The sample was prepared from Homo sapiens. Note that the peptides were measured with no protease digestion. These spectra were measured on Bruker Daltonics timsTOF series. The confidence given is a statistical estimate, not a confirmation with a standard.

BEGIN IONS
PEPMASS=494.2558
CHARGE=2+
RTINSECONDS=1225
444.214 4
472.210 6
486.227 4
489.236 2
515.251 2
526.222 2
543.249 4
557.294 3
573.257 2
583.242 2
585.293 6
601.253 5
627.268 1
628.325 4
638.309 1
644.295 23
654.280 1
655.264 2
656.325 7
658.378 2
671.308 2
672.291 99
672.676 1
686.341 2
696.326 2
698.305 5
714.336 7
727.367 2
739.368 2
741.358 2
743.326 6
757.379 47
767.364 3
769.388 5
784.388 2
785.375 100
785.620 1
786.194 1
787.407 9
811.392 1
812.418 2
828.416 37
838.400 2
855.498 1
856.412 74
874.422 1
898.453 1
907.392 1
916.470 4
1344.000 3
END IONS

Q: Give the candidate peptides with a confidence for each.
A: AEERGELAL [0.99]

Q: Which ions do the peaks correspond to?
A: 472.210 is internal-EERG | 486.227 is b4 | 515.251 is a5 | 526.222 is b5-NH3 | 543.249 is b5 | 644.295 is a6 | 654.280 is b6-H2O | 655.264 is b6-NH3 | 658.378 is y6 | 672.291 is b6 | 757.379 is a7 | 767.364 is b7-H2O | 785.375 is b7 | 828.416 is a8 | 838.400 is b8-H2O | 856.412 is b8 | 898.453 is y8-H2O | 916.470 is y8

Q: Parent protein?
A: Keratin, type II cytoskeletal 7 (KRT7, P08729), residues 339 to 347.